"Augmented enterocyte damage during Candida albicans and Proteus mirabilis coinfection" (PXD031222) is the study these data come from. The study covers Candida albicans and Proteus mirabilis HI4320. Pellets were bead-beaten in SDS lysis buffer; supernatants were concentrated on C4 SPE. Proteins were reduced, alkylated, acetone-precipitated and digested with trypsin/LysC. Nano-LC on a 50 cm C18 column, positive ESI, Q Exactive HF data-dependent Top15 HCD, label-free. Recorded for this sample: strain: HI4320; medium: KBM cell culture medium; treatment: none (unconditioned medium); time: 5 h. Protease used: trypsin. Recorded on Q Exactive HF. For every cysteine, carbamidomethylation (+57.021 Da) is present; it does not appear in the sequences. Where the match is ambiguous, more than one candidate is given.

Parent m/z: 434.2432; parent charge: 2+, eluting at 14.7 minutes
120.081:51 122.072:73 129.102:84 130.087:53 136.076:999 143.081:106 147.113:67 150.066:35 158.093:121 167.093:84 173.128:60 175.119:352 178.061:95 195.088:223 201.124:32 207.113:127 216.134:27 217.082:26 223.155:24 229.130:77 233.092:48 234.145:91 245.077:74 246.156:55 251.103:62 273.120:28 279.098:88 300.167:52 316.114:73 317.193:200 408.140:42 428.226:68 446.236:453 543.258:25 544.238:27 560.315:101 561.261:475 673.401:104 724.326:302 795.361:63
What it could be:
#1 GHLSNAIR, probability 90%
Modified residues: none; Elemental formula: C36H62N14O11; Monoisotopic mass: 866.4722 Da; Source protein: Acetylornithine deacetylase (argE, B4F192); Neutral mass: 866.472 Da
Peaks accounted for:
m/z 175.119: y1+
m/z 195.088: b2+
m/z 158.093: y1-NH3+
m/z 673.401: y6+
m/z 560.315: y5+
m/z 167.093: a2+
Probably co-isolated: AAYDEAAR, charge 2, m/z 433.70; its peaks: b2+ 143.081, y2+ 246.156, y3+ 317.193, y4+ 446.236, y5+ 561.261, y6+ 724.326, y7+ 795.361